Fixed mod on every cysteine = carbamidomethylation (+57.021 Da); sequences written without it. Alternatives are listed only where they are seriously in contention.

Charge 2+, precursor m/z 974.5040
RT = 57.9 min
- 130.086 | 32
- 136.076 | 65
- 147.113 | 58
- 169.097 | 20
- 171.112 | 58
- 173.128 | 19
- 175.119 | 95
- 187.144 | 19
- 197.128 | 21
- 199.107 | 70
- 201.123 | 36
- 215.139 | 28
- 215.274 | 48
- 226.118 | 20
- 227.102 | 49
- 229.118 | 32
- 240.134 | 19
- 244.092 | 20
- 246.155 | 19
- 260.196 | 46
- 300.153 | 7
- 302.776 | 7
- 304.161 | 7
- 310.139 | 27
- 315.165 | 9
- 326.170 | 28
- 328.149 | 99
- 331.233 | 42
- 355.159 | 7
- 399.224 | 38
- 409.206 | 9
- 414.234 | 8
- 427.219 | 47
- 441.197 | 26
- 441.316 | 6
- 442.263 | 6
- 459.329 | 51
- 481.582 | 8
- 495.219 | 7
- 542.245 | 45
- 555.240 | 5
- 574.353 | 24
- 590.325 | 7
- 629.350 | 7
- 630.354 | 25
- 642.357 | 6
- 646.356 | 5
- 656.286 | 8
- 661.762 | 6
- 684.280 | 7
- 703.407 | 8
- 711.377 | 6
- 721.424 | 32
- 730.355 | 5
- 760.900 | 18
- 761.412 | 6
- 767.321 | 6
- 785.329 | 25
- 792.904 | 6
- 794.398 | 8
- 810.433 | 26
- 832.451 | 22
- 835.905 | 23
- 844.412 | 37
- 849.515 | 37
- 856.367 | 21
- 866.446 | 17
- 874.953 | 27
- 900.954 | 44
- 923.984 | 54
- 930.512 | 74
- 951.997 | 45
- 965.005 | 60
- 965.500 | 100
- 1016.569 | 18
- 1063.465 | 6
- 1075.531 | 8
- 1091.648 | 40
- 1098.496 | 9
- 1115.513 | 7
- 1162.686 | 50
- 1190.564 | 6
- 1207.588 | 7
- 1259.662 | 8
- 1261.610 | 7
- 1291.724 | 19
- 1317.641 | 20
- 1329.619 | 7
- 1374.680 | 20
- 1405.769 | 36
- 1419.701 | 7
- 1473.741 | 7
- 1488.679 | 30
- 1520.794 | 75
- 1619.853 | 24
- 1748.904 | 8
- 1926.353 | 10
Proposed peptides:
  TPEVDDEALEKFDKALK (prob. 0.99)
Modifications: none
Molecular formula: C86H138N20O31
Mass error: +5.0 ppm
Bond coverage: 15 of 16
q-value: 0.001
Protein: Beta-lactoglobulin (LGB, P02754)
Residues: 141-157
Measured neutral mass: 1946.993 Da
Order taken from the database: L9-E10
Ions assigned:
147.11  y1
260.20  y2
331.23  y3
459.33  y4
574.35  y5
721.42  y6
849.52  y7
1091.65  y9
1162.69  y10
1291.72  y11
646.36  y11 2+
923.98  y16 2+
199.11  b2
328.15  b3
427.22  b4
542.25  b5
130.09  y1-NH3
441.32  y4-H2O
703.41  y6-H2O
866.45  y15-H2O 2+
310.14  b3-H2O
409.21  b4-H2O
835.91  b15-H2O 2+
171.11  a2
300.15  a3
399.22  a4
965.50  parent-H2O 2+
201.12  int. EV-CO
227.10  int. PE
229.12  int. EV
315.17  int. DKA
326.17  int. PEV
441.20  int. PEVD
442.26  int. ALEK

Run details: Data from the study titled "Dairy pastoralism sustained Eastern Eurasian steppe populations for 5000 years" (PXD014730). The sample was prepared from Homo sapiens. The sample: material: dental calculus; extract: demineralized, SP3 protein extraction. Proteolysis: trypsin. Acquisition instrument: Q Exactive.